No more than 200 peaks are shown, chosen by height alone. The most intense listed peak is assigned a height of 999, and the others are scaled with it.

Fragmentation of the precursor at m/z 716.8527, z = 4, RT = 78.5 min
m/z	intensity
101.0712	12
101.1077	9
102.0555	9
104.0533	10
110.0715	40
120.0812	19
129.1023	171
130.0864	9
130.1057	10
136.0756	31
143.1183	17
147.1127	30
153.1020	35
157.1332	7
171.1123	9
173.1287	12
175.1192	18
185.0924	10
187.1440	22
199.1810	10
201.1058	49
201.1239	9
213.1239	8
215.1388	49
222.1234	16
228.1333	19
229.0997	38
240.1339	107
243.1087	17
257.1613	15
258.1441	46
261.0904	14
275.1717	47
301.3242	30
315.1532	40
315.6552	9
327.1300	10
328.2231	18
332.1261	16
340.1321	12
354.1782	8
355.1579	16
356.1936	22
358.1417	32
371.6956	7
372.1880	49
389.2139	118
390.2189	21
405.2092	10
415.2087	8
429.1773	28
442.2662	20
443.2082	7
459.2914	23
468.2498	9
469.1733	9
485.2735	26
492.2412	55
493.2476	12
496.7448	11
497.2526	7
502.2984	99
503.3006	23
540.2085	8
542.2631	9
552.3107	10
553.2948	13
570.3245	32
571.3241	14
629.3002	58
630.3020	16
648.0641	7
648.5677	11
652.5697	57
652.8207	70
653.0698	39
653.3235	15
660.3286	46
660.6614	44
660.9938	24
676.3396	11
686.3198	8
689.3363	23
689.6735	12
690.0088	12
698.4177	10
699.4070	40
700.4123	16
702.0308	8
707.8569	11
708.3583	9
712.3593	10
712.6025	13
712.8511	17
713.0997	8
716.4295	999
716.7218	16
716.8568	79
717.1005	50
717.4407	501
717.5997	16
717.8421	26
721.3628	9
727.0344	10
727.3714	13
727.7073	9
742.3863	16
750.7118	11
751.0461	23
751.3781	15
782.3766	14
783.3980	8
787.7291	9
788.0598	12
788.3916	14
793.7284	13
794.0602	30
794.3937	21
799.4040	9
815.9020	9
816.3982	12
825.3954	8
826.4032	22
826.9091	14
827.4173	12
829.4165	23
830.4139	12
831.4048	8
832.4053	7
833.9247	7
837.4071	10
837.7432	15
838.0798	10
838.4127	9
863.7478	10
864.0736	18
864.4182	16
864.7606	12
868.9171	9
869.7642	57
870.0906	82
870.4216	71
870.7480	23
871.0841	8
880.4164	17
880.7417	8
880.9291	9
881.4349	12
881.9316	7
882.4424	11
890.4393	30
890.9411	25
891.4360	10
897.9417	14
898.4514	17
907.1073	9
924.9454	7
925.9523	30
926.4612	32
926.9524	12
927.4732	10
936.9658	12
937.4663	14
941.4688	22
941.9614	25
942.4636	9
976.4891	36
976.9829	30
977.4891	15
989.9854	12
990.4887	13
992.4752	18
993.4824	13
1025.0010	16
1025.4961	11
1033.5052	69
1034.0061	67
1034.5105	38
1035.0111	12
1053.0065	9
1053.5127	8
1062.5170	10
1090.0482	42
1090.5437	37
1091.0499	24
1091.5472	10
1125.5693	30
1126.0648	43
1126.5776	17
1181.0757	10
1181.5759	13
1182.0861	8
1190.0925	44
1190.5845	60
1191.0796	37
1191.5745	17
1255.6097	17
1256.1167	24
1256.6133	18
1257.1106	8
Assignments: 240.1339 b2-H2O+ | 716.8568 p++++ | 652.8207 y23++++ isotope | 1033.5052 y18++ | 1034.0061 y18++ isotope | 1190.5845 y21++ isotope | 629.3002 y5+ | 869.7642 y23+++ | 652.5697 y23++++ | 492.2412 y4+ | 258.1441 b2+ | 1190.0925 y21++ | 1126.0648 y20++ isotope | 1090.0482 y19++ | 315.1532 y5++ | 110.0715 Imm-H | 653.0698 y23++++ 2nd isotope | 1034.5105 y18++ 2nd isotope | 1090.5437 y19++ isotope | 1191.0796 y21++ 2nd isotope | 976.4891 y17++ | 358.1417 int(EPM) | 926.4612 y16++ isotope | 136.0756 Imm-Y | 1125.5693 y20++ | 976.9829 y17++ isotope | 925.9523 y16++ | 794.0602 y21+++ isotope | 890.4393 y15++ | 429.1773 int(PMEA) | 890.9411 y15++ isotope | 1256.1167 y22++ isotope | 1091.0499 y19++ 2nd isotope | 689.3363 y18+++ | 751.0461 y20+++ isotope | 829.4165 y7+ | 826.4032 y14++ | 794.3937 y21+++ 2nd isotope | 120.0812 Imm-F | 175.1192 y1+ | 992.4752 y8+ | 1256.6133 y22++ 2nd isotope | 1255.6097 y22++ | 880.4164 b16++ | 712.8511 p-NH3++++ isotope | 1191.5745 y21++ 3rd isotope | 1025.0010 y18-NH3++ | 332.1261 int(MEA) | 742.3863 y6+ | 630.3020 y5+ isotope | 653.3235 y23++++ 3rd isotope | 837.7432 y22+++ isotope | 977.4891 y17++ 2nd isotope | 751.3781 y20+++ 2nd isotope | 782.3766 b7-NH3+ | 826.9091 y14++ isotope | 937.4663 b17++ isotope | 1181.5759 y21-H2O++ isotope | 727.3714 y19+++ isotope | 993.4824 y8+ isotope | 793.7284 y21+++ | 712.6025 p-NH3++++ | 493.2476 y4+ isotope | 827.4173 y14++ 2nd isotope | 690.0088 y18+++ 2nd isotope | 830.4139 y7+ isotope | 1035.0111 y18++ 3rd isotope | 936.9658 b17++ | 881.4349 y15-H2O++ | 689.6735 y18+++ isotope | 101.0712 Imm-Q | 340.1321 int(EPM-H2O) | 750.7118 y20+++ | 1025.4961 y18-NH3++ isotope | 496.7448 y8++ | 727.0344 y19+++ | 837.4071 y22+++ | 405.2092 y3+ | 104.0533 Imm-M | 712.3593 p-H2O++++ | 838.0798 y22+++ 2nd isotope | 1181.0757 y21-H2O++ | 891.4360 y15++ 2nd isotope | 1091.5472 y19++ 3rd isotope | 838.4127 y22+++ 3rd isotope | 1053.0065 b19-H2O++ | 799.4040 b7+ | 102.0555 Imm-E | 727.7073 y19+++ 2nd isotope | 542.2631 int(PMEAL) | 101.1077 a1+ | 315.6552 y5++ isotope | 713.0997 p-NH3++++ 2nd isotope | 1257.1106 y22++ 3rd isotope | 686.3198 b6+ | 1053.5127 b19-H2O++ isotope | 415.2087 y7++ | 1182.0861 y21-H2O++ 2nd isotope | 371.6956 y6++ | 881.9316 y15-H2O++ isotope
Ranked matches:
#1 KEPMEALNTAQGARDFIYSLHSTER - very high, 99%
PTMs: none; Formula: C123H194N36O41S; Monoisotopic mass: 2863.3923 Da; Precursor error: -3.7 ppm; Matched intensity: 39%; Protein's organism: Mus musculus; Neutral mass: 2863.382 Da

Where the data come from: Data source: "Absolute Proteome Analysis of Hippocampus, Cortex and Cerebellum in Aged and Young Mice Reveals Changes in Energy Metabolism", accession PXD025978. Sample species: Mus musculus. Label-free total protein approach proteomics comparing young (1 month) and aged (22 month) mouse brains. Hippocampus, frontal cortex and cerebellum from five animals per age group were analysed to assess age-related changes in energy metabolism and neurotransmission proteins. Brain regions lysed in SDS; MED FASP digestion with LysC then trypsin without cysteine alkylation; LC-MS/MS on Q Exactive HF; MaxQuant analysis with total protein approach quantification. Experimental condition: strain: C57BL/10J; extract: SDS lysate, MED FASP LysC and trypsin digest. Digest: trypsin. Setup: Q Exactive HF, HCD.